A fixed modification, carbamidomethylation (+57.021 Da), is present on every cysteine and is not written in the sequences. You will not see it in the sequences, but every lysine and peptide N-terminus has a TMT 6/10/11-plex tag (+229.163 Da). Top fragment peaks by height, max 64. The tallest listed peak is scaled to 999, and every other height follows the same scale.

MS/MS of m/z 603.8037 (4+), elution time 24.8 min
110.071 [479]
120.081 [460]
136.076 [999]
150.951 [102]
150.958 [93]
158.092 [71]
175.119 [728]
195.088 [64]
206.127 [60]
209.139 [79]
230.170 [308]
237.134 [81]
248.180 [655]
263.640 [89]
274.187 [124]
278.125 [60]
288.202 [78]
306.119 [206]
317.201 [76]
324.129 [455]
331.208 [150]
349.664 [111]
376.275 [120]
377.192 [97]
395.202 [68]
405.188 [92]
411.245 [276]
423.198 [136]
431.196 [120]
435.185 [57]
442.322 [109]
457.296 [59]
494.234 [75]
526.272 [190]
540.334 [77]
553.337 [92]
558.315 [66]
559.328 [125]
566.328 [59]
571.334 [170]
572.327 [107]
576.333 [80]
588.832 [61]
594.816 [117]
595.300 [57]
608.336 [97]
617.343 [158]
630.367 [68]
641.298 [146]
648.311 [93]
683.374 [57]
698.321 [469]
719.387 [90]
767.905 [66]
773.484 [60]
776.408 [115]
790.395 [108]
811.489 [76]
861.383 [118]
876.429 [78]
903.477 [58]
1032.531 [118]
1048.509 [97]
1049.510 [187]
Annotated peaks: 110.071 = imm H, 120.081 = imm F, 136.076 = imm Y, 158.092 = y1-NH3, 175.119 = y1, 195.088 = int(GH), 206.127 = y3²⁺, 209.139 = int(HV-CO), 230.170 = tag ion, 237.134 = int(HV), 263.640 = y4²⁺, 274.187 = y2, 349.664 = y6²⁺, 411.245 = y3, 431.196 = y7²⁺, 526.272 = y4, 588.832 = b10²⁺, 608.336 = b11-H2O²⁺, 617.343 = b11²⁺, 641.298 = y5, 698.321 = y6, 719.387 = b13²⁺, 776.408 = b14²⁺, 861.383 = y7
Best hit: EGHVAVSPGLGFGNYGDDHVR, 0.99
Theoretical neutral mass: 2411.1821 Da
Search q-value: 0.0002
Source protein: Aminotransferase (DQK91_00465, A0A6P1ZKY0)
Position in protein: 349-369
Taxon: Oceanidesulfovibrio marinus
Neutral mass: 2411.186 Da

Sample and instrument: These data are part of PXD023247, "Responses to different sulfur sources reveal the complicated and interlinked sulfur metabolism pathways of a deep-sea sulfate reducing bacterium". Sample organism: Oceanidesulfovibrio marinus. The digest was prepared with trypsin. How were the spectra acquired? On Q Exactive Plus, using HCD.